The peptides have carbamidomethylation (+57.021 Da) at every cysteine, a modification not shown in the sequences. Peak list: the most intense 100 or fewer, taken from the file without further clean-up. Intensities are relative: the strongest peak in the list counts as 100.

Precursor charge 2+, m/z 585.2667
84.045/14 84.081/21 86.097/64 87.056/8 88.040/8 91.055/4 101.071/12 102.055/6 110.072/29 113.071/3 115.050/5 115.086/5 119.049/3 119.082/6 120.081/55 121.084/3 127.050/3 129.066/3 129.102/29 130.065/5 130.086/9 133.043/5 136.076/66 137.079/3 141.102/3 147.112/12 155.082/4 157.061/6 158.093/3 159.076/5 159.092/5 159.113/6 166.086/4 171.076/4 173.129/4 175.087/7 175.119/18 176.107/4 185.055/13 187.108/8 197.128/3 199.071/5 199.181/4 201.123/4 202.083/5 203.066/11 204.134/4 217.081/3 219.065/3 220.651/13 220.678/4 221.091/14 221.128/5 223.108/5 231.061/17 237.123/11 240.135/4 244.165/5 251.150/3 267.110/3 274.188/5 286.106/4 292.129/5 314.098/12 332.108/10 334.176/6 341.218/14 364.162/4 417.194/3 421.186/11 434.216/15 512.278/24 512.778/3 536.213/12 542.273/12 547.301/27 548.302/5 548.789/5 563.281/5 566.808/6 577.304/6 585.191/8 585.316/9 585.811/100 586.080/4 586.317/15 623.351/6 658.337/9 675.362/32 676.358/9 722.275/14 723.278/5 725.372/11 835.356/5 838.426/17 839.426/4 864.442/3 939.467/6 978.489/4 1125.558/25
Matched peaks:
immonium Q-NH3	84.045
immonium L/I	86.097
a1	88.040
immonium Q	101.071
immonium C(cam)	133.043
immonium Y	136.076
immonium Y iso1	137.079
y1-NH3	158.093
y1	175.119
a2	203.066
b2	231.061
y2	274.188
b3-H2O	314.098
b3	332.108
y3-NH3	417.194
y3	434.216
y4	547.301
y4 iso1	548.302
y5-NH3	658.337
y5	675.362
y6	838.426
y6 iso1	839.426
y7	939.467
Best hit: DDTYQLCVR
Reliability: 0.99
Share of listed intensity explained: 34%
Organism: Saccharomyces cerevisiae
Neutral mass: 1168.519 Da

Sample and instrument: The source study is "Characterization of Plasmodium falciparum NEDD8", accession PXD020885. The sample comes from Saccharomyces cerevisiae. Experimental condition: strain: BY4741; material: anti-HA immunoprecipitate of cell lysate; genotype: rub1 deletion expressing HA-tagged P. falciparum NEDD8; treatment: anti-HA immunoprecipitation; medium: YPD; extract: in-gel tryptic digest. enzyme=trypsin. Acquisition details: instrument Q Exactive HF, fragmentation HCD.